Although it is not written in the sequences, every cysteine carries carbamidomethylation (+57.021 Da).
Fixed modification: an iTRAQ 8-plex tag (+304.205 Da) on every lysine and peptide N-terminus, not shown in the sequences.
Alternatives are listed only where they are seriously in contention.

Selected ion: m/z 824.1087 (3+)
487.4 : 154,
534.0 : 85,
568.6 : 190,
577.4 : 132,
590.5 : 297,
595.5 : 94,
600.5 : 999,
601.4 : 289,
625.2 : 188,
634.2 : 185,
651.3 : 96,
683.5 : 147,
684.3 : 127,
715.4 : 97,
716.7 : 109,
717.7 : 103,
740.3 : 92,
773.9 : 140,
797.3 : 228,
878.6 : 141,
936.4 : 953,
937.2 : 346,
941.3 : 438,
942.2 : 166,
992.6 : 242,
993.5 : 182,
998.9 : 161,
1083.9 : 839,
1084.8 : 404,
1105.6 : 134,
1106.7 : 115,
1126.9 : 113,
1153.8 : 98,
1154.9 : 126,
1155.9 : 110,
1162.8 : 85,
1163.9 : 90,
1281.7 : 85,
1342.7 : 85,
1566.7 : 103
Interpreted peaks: no assignments
Top candidate: unidentified
Measured neutral mass: 2469.304 Da

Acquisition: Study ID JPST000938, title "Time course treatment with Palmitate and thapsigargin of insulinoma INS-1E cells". Sample source (organism): Rattus rattus. Sample details: material: INS-1E insulinoma cells; strain: INS-1E. The proteins underwent trypsin digestion. For these measurements the instrument was LTQ Orbitrap Velos and fragmentation was done by CID. Fragment m/z values are accurate only to about 0.5.